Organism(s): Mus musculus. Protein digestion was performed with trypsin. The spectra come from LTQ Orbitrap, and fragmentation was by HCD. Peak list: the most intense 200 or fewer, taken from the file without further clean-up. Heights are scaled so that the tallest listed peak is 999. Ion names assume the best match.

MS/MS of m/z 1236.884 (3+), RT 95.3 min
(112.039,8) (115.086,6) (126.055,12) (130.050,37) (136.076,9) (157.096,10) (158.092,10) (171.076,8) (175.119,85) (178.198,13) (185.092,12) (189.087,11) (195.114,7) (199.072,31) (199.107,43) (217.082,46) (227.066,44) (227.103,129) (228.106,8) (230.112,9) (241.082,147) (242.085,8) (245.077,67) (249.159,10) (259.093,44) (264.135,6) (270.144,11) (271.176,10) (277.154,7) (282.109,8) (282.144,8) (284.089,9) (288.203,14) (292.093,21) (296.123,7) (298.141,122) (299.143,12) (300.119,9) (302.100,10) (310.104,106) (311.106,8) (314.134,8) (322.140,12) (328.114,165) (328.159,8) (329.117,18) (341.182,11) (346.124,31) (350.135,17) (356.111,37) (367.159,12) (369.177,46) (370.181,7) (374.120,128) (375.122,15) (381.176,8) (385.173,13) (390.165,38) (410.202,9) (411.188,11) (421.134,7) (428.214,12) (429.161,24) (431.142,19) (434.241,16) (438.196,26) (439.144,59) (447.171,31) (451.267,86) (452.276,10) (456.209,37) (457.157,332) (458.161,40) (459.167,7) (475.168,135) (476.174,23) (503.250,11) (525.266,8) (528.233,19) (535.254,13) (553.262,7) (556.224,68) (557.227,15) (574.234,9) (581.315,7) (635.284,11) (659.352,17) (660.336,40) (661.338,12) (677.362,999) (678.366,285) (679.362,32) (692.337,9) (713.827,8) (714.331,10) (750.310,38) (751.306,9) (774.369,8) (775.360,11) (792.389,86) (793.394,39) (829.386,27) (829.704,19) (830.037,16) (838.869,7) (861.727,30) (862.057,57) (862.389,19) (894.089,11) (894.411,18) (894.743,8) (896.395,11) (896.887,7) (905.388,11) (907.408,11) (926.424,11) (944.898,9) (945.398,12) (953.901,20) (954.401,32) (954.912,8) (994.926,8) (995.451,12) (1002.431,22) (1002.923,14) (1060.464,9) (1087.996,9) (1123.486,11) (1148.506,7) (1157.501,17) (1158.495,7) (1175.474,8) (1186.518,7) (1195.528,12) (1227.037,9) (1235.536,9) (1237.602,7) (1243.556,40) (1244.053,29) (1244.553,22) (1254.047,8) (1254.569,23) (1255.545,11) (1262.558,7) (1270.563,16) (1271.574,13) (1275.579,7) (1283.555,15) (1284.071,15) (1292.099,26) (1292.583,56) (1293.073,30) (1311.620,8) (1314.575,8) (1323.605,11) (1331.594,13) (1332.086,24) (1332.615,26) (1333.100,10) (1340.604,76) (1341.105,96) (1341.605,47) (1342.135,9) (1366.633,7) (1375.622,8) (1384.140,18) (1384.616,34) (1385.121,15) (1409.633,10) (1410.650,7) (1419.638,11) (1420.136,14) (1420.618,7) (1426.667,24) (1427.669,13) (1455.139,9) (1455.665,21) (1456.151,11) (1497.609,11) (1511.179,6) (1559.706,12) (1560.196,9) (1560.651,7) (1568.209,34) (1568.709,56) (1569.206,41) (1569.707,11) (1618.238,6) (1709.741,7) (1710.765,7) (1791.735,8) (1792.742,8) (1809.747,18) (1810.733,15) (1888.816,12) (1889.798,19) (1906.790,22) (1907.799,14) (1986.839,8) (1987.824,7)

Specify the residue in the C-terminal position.
Arginine, symbol R.

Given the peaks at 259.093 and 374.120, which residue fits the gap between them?
Gap 115.027: aspartate (D), residue mass 115.027.

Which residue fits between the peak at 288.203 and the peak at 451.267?
Subtraction gives 163.064, which matches the residue mass of tyrosine (Y) (163.063).

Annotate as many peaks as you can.
175.119: y1 +R, 288.203: y2 +L, 451.267: y3 +Y, 677.362: y5 +PE, 792.389: y6 +D, 907.408: y7 +D, 1123.486: y9 +SE, 1270.563: y10 +F, 1426.667: y11 +R, 713.827: y11²⁺, 926.424: y14²⁺ +YFD, 1243.556: y20²⁺, 1340.604: y22²⁺ +PP, 1384.140: y23²⁺ +S, 1419.638: y24²⁺ +A, 1568.209: y27²⁺ +PEA, 130.050: b1 +[+42.0106]-S, 259.093: b2 +E, 374.120: b3 +D, 475.168: b4 +T, 574.234: b5 +V, 158.092: y1-NH3, 271.176: y2-NH3, 434.241: y3-NH3, 282.144: y4-NH3²⁺, 659.352: y5-H2O, 660.336: y5-NH3, 774.369: y6-H2O, 775.360: y6-NH3, 1409.633: y11-NH3, 1186.518: y19-NH3²⁺, 1283.555: y21-NH3²⁺, 1331.594: y22-H2O²⁺, 1332.086: y22-NH3²⁺, 1375.622: y23-NH3²⁺, 1511.179: y26-NH3²⁺, 1559.706: y27-NH3²⁺, 241.082: b2-H2O, 356.111: b3-H2O, 457.157: b4-H2O, 556.224: b5-H2O, 1002.431: b19-NH3²⁺, 346.124: a3, 447.171: a4, 157.096: SP-CO internal, 185.092: SP internal, 189.087: DT-CO internal, 195.114: PP internal, 199.072: DT-H2O internal, 199.107: PE-CO internal, 217.082: DT internal, 227.066: ED-H2O internal, 227.103: PE internal, 230.112: AAS internal, 245.077: ED internal, 249.159: YL-CO internal, 277.154: YL internal, 298.141: PEA internal, 328.114: DDP internal, 369.177: PEAA internal, 390.165: PEY internal, 410.202: PPSQ internal, 456.209: PEAAS internal, 503.250: PEYL internal, 553.262: PEAASP internal, 136.076: immonium Y, 228.106: PE internal 13C, 242.085: b2-H2O 13C, 299.143: PEA internal 13C, 329.117: DDP internal 13C, 370.181: PEAA internal 13C, 375.122: b3 13C, 458.161: b4-H2O 13C, 459.167: b4-H2O 13C2, 476.174: b4 13C, 557.227: b5-H2O 13C, 661.338: y5-NH3 13C, 678.366: y5 13C, 714.331: y11²⁺ 13C, 793.394: y6 13C, 1244.053: y20²⁺ 13C, 1244.553: y20²⁺ 13C2, 1271.574: y10 13C, 1341.105: y22²⁺ 13C, 1341.605: y22²⁺ 13C2, 1420.136: y24²⁺ 13C, 1427.669: y11 13C, 1560.196: y27-NH3²⁺ 13C, 1568.709: y27²⁺ 13C, 1569.206: y27²⁺ 13C2, 1569.707: y27²⁺ 13C3

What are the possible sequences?
[+42.0106]-SEDTVPEAASPPPSQGQHYFDRFSEDDPEYLR
Confidence: almost certain